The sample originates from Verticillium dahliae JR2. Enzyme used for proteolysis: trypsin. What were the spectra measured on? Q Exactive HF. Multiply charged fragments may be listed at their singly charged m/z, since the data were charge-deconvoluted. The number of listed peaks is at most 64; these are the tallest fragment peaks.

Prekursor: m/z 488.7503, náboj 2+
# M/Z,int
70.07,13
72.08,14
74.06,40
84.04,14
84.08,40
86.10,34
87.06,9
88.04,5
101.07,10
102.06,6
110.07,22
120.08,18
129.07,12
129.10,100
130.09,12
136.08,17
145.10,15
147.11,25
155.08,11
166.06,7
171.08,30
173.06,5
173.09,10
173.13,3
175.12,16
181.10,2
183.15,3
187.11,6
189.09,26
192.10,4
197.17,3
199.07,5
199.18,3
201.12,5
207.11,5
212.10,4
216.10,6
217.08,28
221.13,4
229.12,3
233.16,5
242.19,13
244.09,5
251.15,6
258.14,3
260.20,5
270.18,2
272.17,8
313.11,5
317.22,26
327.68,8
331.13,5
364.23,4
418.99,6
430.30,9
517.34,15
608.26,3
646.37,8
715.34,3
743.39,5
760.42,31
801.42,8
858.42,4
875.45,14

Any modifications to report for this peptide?
Nope.

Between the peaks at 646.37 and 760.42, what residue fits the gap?
The gap comes to 114.05. The residue that fits is asparagine (N), residue mass 114.04.

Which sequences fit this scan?
1. TDNESIGLK	very strong

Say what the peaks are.
m/z 74.06: a1
m/z 84.04: immonium E-H2O
m/z 84.08: immonium K-NH3
m/z 86.10: immonium L/I
m/z 87.06: immonium N
m/z 88.04: immonium D
m/z 102.06: immonium E
m/z 129.10: y1-H2O
m/z 130.09: y1-NH3
m/z 147.11: y1
m/z 189.09: a2
m/z 199.07: b2-H2O
m/z 217.08: b2
m/z 242.19: y2-H2O
m/z 258.14: int SIG
m/z 260.20: y2
m/z 313.11: b3-H2O
m/z 317.22: y3
m/z 331.13: b3
m/z 430.30: y4
m/z 517.34: y5
m/z 646.37: y6
m/z 743.39: y7-NH3
m/z 760.42: y7
m/z 858.42: y8-NH3
m/z 875.45: y8